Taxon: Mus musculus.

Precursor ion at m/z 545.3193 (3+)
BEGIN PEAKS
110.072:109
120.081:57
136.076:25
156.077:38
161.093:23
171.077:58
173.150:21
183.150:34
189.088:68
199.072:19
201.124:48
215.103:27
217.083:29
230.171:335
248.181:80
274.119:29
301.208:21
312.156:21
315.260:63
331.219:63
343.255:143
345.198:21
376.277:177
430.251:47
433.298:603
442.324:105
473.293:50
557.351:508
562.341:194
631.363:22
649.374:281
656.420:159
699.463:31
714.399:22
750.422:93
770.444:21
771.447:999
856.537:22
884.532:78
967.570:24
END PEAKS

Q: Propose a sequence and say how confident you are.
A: (+229.16)-IVDVN(+0.98)LTSEGK(+229.16)
Confidence: 99%

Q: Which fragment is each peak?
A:
* 376.277 = y1
* 433.298 = y2
* 562.341 = y3
* 649.374 = y4
* 750.422 = y5
* 343.255 = b1
* 442.324 = b2
* 557.351 = b3
* 656.420 = b4
* 771.447 = b5
* 884.532 = b6
* 631.363 = y4-H2O
* 967.570 = b7-H2O
* 315.260 = a1
* 856.537 = a6
* 161.093 = internal-TS-CO
* 171.077 = internal-TS-H2O
* 189.088 = internal-TS
* 199.072 = internal-SE-H2O
* 215.103 = internal-VD
* 217.083 = internal-SE
* 230.171 = whole tag

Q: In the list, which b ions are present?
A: b1, b2, b3, b4, b5 and b6.